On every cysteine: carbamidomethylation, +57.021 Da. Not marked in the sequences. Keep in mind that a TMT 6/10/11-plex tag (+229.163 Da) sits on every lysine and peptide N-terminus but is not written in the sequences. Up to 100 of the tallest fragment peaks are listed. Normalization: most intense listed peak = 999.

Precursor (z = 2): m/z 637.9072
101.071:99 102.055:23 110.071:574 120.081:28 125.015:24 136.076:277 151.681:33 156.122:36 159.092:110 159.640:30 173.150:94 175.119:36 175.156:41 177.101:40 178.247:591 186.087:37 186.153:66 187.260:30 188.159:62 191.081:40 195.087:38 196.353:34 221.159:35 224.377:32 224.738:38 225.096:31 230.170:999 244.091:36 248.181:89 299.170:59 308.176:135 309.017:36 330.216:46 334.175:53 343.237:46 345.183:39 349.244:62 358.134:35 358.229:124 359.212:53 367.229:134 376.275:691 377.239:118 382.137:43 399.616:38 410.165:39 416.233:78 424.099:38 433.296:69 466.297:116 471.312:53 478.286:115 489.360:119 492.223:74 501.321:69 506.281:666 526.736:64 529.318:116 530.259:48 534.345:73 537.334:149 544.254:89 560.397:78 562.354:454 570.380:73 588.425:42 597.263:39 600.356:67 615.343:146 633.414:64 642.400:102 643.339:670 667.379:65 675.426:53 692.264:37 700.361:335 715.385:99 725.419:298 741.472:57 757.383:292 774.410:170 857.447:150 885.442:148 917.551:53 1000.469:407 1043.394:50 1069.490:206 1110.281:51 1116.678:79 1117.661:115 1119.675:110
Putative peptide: EGIIVTGK, probability 90%
Calculated mass: 1273.8011 Da; Share of listed intensity explained: 20%; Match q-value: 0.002; From protein: Guanylate-binding protein 4 (GBP4, Q96PP9); Residues the ladder does not order: none
Marked peaks:
imm. E	102.055
intact tag	230.170
b(1)	359.212
y(1)	376.275
b(2)	416.233
y(2)	433.296
a(3)	501.321
b(3)	529.318
y(3)	534.345
y(4)	633.414
b(4)	642.400
b(5)	741.472

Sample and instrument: Species: Homo sapiens. Recorded for this sample: material: secretome (cell culture supernatant). Protein digestion was performed with trypsin. Run on Q Exactive.